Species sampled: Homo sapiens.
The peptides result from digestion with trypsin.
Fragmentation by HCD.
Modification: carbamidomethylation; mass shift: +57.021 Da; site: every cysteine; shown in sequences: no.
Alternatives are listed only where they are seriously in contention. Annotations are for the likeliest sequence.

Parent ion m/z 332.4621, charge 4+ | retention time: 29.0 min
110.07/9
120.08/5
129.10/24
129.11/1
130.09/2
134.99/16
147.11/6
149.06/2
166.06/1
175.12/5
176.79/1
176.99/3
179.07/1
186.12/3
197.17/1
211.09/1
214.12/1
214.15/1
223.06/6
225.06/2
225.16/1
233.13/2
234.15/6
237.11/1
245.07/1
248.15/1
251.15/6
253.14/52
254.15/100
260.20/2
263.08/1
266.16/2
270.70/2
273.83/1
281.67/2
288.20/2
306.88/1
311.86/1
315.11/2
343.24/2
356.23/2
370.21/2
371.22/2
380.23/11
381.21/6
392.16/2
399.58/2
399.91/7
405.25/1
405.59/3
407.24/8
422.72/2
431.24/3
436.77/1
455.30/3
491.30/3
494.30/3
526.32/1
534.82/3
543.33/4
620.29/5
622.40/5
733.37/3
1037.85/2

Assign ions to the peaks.
147.11 → y1
234.15 → y2
381.21 → y3
494.30 → y4
622.40 → y5
380.23 → y6++
436.77 → y7++
543.33 → y9++
405.25 → y10+++
356.23 → b3
455.30 → b4
129.10 → y1-H2O
130.09 → y1-NH3
371.22 → y6-H2O++
534.82 → y9-NH3++
225.16 → b2-NH3
110.07 → immonium H
120.08 → immonium F

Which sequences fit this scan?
{"LKNVIHKIFSK": "firm, 99%"}

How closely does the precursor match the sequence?
The theoretical m/z is 332.4619, which gives an error of +0.7 ppm.

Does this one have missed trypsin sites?
missed=2; after K2 and K7.

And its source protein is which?
Eukaryotic translation initiation factor 3 subunit B (EIF3B, P55884), residues 203 to 213.

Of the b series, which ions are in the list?
b3 and b4.